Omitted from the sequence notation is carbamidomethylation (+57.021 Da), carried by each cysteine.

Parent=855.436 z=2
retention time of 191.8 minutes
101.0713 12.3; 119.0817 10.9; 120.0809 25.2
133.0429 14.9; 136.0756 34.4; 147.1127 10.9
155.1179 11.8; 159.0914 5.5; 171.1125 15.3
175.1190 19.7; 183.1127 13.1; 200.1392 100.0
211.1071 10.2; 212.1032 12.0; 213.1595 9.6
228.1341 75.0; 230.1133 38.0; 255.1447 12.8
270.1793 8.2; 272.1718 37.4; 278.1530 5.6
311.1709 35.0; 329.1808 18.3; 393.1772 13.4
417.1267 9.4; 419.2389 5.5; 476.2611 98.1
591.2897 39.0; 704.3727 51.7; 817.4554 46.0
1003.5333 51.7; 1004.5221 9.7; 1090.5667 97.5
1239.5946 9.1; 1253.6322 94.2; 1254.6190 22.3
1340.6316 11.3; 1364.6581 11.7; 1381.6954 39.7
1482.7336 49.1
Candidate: NLTQYSWLLDGFPR - 99%
Mods: none
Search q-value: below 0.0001
Source protein: GTP:AMP phosphotransferase AK3, mitochondrial (AK3, Q9UIJ7)
Species: Homo sapiens
Measured neutral mass: 1708.857 Da
Order not shown by the fragments: N1-L2
Peak labels: immonium Q 101.0713; immonium F 120.0809; immonium Y 136.0756; immonium W 159.0914; y1 175.1190; a2 200.1392; b2-NH3 211.1071; internal TQ-H2O 212.1032; b2 228.1341; internal TQ 230.1133; y2-NH3 255.1447; y2 272.1718; b3-H2O 311.1709; b3 329.1808; internal TQY 393.1772; y3 419.2389; y4 476.2611; y5 591.2897; y6 704.3727; y7 817.4554; y8 1003.5333; y9 1090.5667; y10 1253.6322; y11-NH3 1364.6581; y11 1381.6954; y12 1482.7336

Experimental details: Sample from Homo sapiens. Experimental condition: material: tumor tissue; clinical group: papillary craniopharyngioma. The digestion used trypsin. Measured on Q Exactive Plus (HCD).